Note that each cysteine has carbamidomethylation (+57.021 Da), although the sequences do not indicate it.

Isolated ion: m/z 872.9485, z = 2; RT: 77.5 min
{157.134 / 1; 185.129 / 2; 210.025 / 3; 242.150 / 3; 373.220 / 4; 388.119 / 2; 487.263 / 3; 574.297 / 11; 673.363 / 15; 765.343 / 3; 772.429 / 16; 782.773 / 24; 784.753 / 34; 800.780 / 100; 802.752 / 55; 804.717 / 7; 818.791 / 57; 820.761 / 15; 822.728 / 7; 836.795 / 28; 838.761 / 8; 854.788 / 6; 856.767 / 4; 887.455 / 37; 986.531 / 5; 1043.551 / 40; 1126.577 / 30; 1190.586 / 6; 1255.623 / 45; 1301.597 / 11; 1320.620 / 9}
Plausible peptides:
* ALLQEM(+15.99)GVDVVSNPTR - very strong
Precursor error: -0.1 ppm | Intensity explained: 31% | Bond coverage: 10 of 15 | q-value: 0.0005 | Order taken from the database: A1-L2, L3-E5, P14-R16
Ion assignments:
m/z 373.220: y3
m/z 487.263: y4
m/z 574.297: y5
m/z 673.363: y6
m/z 772.429: y7
m/z 887.455: y8
m/z 986.531: y9
m/z 1043.551: y10
m/z 1190.586: y11
m/z 185.129: b2
m/z 1255.623: y12-CH4SO
m/z 157.134: a2

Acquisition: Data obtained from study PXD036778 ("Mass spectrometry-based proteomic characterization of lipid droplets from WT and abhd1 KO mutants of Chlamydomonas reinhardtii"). The sample was sourced from Chlamydomonas reinhardtii. Conditions of this sample: material: isolated lipid droplets; treatment: nitrogen starvation; genotype: abhd1-2 knockout. The proteins underwent trypsin digestion. Mass spectrometer used: Q Exactive HF.